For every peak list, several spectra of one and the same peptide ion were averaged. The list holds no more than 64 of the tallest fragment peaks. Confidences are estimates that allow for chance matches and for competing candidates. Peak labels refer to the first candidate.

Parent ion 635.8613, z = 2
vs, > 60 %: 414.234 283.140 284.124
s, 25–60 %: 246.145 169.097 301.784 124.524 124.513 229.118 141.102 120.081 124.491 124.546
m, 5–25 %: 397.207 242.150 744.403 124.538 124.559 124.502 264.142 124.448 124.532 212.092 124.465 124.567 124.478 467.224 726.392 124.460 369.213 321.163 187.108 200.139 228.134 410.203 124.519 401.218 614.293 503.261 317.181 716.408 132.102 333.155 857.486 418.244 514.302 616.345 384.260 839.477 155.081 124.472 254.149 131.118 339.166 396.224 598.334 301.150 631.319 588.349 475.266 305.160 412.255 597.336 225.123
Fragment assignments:
| m/z | ion |
|---|---|
| 120.08 | imm(F) |
| 132.10 | y1 |
| 225.12 | b2-NH3 |
| 228.13 | y2-H2O |
| 229.12 | y2-NH3 |
| 242.15 | b2 |
| 246.15 | y2 |
| 283.14 | int(PAN) |
| 317.18 | y3 |
| 333.16 | int(GAGF) |
| 384.26 | a4 |
| 396.22 | y4-H2O |
| 397.21 | y4-NH3 |
| 412.26 | b4 |
| 414.23 | y4 |
| 597.34 | b7 |
| 716.41 | a8 |
| 726.39 | b8-H2O |
| 744.40 | b8 |
| 839.48 | b9-H2O |
| 857.49 | b9 |
Candidates:
- IQGIGAGFIPANL	0.99
PTMs: none
Theoretical neutral mass: 1269.7081 Da
Bonds covered: 8 of 12
Protein match: Cysteine synthase A (cysK, P0ABK5)

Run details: Derived from Escherichia coli. Fragmentation was done with HCD.